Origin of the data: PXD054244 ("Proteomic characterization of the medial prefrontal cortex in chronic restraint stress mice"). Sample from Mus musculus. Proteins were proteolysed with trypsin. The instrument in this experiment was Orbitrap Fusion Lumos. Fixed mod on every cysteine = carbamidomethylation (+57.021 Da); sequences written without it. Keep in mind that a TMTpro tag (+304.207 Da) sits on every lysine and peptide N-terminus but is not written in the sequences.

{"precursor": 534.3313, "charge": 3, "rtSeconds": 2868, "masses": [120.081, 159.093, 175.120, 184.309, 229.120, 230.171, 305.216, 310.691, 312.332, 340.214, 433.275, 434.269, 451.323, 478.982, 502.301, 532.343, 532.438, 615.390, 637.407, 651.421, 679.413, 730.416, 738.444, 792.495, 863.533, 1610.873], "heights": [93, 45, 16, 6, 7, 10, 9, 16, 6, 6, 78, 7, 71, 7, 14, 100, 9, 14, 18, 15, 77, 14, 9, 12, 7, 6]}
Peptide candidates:
* QVFLATWK 0.99
Elemental formula: C65[13C]14H123N13[15N]4O17 | Precursor mass error: +5.4 ppm | Intensity explained: 82% | Bond coverage: 7 of 7 | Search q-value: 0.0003 | Organism: Mus musculus | Neutral mass: 1599.972 Da | Order taken from the database: none
Fragment matches: [(451.32, "y1+"), (637.41, "y2+"), (738.44, "y3+"), (433.28, "b1+"), (532.34, "b2+"), (679.41, "b3+"), (792.50, "b4+"), (863.53, "b5+"), (310.69, "y2-NH3++"), (651.42, "a3+"), (120.08, "immonium F"), (159.09, "immonium W"), (305.22, "whole tag")]